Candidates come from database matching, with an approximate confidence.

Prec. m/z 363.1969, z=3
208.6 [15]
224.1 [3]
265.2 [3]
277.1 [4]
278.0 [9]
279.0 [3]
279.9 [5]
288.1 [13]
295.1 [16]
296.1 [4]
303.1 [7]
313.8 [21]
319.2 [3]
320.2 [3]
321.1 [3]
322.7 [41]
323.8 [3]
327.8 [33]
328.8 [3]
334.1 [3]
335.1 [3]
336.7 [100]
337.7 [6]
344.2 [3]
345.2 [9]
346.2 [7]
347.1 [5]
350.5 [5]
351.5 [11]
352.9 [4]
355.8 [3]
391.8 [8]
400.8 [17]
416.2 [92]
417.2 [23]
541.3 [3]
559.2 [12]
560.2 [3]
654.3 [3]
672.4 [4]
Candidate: LDQDSIQLR (prob. 0.90)
Molecular formula: C45H78N14O17 | Monoisotopic mass: 1086.5669 Da | Mass error: +1.8 ppm | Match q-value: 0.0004 | Observed mass: 1086.569 Da | Residues the ladder does not order: L1-S5, L8-R9
What each peak is: 288.1 is y2; 416.2 is y3; 208.6 is y3(2+); 265.2 is y4(2+); 559.2 is b5; 672.4 is b6; 336.7 is b6(2+); 400.8 is b7(2+); 327.8 is b6-H2O(2+); 391.8 is b7-H2O(2+); 417.2 is y3+i; 560.2 is b5+i

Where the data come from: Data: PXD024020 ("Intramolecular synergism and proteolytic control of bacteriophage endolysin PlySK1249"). Species listed for the study: Streptococcus agalactiae FSL S3-026 and Streptococcus dysgalactiae subsp. equisimilis SK1249. The sample was digested using trypsin. The fragment scans are low resolution (about ±0.5 m/z).